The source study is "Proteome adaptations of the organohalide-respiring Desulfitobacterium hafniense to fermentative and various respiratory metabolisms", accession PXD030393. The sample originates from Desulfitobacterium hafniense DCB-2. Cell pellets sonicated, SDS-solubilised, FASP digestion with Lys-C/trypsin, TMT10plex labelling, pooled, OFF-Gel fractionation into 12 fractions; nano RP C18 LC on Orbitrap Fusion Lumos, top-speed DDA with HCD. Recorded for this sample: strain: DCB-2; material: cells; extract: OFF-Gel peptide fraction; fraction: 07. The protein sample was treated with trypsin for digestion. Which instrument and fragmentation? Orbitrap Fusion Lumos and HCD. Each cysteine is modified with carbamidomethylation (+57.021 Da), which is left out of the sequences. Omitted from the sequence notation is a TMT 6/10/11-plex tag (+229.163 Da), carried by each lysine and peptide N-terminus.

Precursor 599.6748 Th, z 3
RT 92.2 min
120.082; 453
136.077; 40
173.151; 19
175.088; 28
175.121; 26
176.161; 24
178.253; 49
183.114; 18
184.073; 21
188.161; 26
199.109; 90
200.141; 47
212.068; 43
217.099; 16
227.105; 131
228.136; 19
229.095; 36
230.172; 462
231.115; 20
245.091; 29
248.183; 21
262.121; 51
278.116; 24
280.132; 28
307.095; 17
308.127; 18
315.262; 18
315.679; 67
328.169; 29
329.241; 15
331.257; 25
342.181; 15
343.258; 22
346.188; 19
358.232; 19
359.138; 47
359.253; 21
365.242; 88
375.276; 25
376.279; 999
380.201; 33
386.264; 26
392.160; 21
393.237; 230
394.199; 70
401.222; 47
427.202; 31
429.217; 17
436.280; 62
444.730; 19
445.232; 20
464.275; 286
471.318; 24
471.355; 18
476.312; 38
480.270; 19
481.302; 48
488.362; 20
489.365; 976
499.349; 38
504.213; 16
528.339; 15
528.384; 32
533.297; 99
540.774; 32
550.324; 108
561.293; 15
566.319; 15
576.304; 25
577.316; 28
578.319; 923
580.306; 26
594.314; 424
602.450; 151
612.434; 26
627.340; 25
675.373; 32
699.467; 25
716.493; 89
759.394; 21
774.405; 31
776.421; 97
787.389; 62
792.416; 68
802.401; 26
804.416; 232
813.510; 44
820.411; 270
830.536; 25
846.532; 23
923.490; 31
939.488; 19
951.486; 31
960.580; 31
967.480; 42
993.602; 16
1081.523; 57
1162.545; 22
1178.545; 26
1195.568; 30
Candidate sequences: not identified
Precursor neutral mass: 1796.003 Da